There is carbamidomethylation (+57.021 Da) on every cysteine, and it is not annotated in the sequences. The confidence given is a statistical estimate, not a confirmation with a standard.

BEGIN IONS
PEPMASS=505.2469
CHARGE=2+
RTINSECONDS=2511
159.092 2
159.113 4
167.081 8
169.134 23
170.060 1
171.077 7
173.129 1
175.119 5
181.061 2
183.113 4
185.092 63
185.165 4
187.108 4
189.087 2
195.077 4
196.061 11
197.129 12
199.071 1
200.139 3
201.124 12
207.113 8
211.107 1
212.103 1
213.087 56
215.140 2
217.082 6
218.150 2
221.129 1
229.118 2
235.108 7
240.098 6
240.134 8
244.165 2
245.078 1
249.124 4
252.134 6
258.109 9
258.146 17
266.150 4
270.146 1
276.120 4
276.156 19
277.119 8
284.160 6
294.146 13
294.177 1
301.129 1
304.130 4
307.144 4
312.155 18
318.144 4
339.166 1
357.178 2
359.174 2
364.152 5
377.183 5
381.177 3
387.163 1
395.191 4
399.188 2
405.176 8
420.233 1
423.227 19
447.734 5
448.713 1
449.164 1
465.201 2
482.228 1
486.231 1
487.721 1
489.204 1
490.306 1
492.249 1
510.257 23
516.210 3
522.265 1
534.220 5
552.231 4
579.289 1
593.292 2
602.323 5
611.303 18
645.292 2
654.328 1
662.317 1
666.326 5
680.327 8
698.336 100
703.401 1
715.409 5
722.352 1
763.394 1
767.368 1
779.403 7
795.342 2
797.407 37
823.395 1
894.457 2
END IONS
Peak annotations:
276.156  y2
423.227  y3
510.257  y4
611.303  y5
698.336  y6
797.407  y7
894.457  y8
447.734  y8++
213.087  b2
312.155  b3
399.188  b4
258.146  y2-H2O
492.249  y4-H2O
593.292  y5-H2O
680.327  y6-H2O
779.403  y7-H2O
195.077  b2-H2O
294.146  b3-H2O
381.177  b4-H2O
482.228  b5-H2O
185.092  a2
284.160  a3
159.113  int VS-CO
169.134  int PV-CO
171.077  int ST-H2O
187.108  int VS
189.087  int ST
197.129  int PV
207.113  int SF-CO
235.108  int SF
249.124  int FE-CO
258.109  int STS-H2O
276.120  int STS
277.119  int FE
364.152  int SFE
465.201  int TSFE
Proposed peptides:
  DPVSTSFEK, probability 0.99
Modified residues: none; Formula: C44H68N10O17; Mass error: +2.8 ppm; Share of listed intensity explained: 74%; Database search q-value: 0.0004; Stretches of unproven order: E8-K9

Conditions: The proteins underwent trypsin digestion. MS instrument: Q Exactive.